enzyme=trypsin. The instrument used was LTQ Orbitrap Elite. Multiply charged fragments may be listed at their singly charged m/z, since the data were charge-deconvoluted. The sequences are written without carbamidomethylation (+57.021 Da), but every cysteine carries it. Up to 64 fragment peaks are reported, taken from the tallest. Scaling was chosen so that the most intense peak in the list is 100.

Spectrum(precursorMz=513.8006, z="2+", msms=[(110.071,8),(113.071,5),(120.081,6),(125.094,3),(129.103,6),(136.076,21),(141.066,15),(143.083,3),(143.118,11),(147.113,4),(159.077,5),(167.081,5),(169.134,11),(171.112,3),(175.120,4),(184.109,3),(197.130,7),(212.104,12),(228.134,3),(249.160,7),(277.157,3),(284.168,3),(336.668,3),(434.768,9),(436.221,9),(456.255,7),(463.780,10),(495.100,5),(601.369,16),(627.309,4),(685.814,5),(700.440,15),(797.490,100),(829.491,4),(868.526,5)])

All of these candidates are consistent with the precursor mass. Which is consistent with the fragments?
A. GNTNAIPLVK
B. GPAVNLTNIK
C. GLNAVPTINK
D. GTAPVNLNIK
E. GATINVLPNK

The peptide is GTAPVNLNIK (D). The b and y ion matches total 1 for A, 1 for B, 2 for C, 7 for D and 2 for E.

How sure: secure, 99%
Labelled peaks: 129.103 -> y1-H2O | 141.066 -> b2-H2O | 147.113 -> y1 | 159.077 -> b2 | 169.134 -> int. PV-CO | 197.130 -> int. PV | 212.104 -> b3-H2O | 228.134 -> int. NL | 434.768 -> y8²⁺ | 601.369 -> y5 | 700.440 -> y6 | 797.490 -> y7 | 868.526 -> y8